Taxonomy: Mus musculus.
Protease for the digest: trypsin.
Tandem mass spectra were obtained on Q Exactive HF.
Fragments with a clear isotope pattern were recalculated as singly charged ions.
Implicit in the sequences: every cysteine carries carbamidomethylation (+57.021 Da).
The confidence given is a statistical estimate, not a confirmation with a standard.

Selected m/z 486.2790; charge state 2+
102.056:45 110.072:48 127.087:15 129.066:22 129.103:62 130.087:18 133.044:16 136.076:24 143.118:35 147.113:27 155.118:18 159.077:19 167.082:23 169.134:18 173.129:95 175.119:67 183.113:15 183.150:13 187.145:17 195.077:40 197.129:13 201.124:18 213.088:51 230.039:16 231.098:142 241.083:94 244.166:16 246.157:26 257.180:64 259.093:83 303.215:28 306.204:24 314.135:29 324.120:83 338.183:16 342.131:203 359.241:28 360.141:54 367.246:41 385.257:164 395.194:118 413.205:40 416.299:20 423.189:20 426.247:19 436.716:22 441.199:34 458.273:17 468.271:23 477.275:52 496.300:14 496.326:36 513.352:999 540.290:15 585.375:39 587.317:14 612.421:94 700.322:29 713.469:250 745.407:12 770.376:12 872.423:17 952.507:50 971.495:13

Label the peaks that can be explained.
513.35	y(4)
713.47	y(6)
342.13	b(3)-H2O
231.10	a(2)
173.13	internal TV-CO
241.08	b(2)-H2O
612.42	y(5)
259.09	b(2)
257.18	y(4)²⁺
129.10	y(1)-H2O
360.14	b(3)
477.28	parent-H2O²⁺
102.06	a(1)
367.25	internal PLR
496.33	y(4)-NH3
441.20	b(4)-H2O
303.22	y(2)
147.11	y(1)
416.30	y(3)
201.12	internal TV
130.09	y(1)-NH3
169.13	internal VP-CO
183.11	internal TV-H2O
197.13	internal VP

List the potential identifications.
EETVPLRK [high]